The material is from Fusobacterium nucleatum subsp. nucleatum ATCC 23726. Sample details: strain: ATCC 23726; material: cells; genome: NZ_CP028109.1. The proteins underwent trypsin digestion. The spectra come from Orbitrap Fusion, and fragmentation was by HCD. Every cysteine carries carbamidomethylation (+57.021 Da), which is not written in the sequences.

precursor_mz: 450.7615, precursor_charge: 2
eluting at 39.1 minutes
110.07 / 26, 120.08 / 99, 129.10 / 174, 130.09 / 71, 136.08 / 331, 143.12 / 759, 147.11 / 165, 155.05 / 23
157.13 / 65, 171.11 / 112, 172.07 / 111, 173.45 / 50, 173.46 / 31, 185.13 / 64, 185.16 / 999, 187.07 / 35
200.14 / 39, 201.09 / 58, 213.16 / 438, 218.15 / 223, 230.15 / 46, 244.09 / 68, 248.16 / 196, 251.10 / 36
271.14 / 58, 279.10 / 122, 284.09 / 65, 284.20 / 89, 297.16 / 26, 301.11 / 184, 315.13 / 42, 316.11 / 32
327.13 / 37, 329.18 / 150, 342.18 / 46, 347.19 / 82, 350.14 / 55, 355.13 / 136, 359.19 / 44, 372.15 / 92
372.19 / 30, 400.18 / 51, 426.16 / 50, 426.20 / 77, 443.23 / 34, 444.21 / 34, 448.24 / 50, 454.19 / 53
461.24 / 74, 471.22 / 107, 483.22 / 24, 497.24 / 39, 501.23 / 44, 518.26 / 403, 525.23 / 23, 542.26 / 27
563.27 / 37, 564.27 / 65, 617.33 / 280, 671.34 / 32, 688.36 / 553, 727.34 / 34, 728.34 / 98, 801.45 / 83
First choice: VLAVGNEAK
Assignment confidence: firm
Mods: none | Calculated monoisotopic mass: 899.5076 Da | Mass error: +0.9 ppm | Intensity explained: 73% | Bond coverage: 8 of 8 | Precursor neutral mass: 899.508 Da | Stretches of unproven order: none
Interpreted peaks:
110.07 / 26 unassigned, 120.08 / 99 unassigned, 129.10 / 174 y(1)-H2O, 130.09 / 71 y(1)-NH3, 136.08 / 331 unassigned, 143.12 / 759 internal AV-CO, 147.11 / 165 y(1), 155.05 / 23 unassigned
157.13 / 65 internal LA-CO, 171.11 / 112 internal AV, 172.07 / 111 internal GN, 173.45 / 50 unassigned, 173.46 / 31 unassigned, 185.13 / 64 internal LA, 185.16 / 999 a(2), 187.07 / 35 unassigned
200.14 / 39 y(2)-H2O, 201.09 / 58 internal EA, 213.16 / 438 b(2), 218.15 / 223 y(2), 230.15 / 46 unassigned, 244.09 / 68 internal NE, 248.16 / 196 unassigned, 251.10 / 36 unassigned
271.14 / 58 internal VGN, 279.10 / 122 unassigned, 284.09 / 65 unassigned, 284.20 / 89 b(3), 297.16 / 26 unassigned, 301.11 / 184 internal GNE, 315.13 / 42 internal NEA, 316.11 / 32 unassigned
327.13 / 37 unassigned, 329.18 / 150 y(3)-H2O, 342.18 / 46 internal AVGN, 347.19 / 82 y(3), 350.14 / 55 unassigned, 355.13 / 136 unassigned, 359.19 / 44 unassigned, 372.15 / 92 internal GNEA
372.19 / 30 unassigned, 400.18 / 51 internal VGNE, 426.16 / 50 unassigned, 426.20 / 77 unassigned, 443.23 / 34 y(4)-H2O, 444.21 / 34 y(4)-NH3, 448.24 / 50 unassigned, 454.19 / 53 unassigned
461.24 / 74 y(4), 471.22 / 107 unassigned, 483.22 / 24 unassigned, 497.24 / 39 unassigned, 501.23 / 44 y(5)-NH3, 518.26 / 403 y(5), 525.23 / 23 unassigned, 542.26 / 27 unassigned
563.27 / 37 unassigned, 564.27 / 65 unassigned, 617.33 / 280 y(6), 671.34 / 32 y(7)-NH3, 688.36 / 553 y(7), 727.34 / 34 unassigned, 728.34 / 98 unassigned, 801.45 / 83 y(8)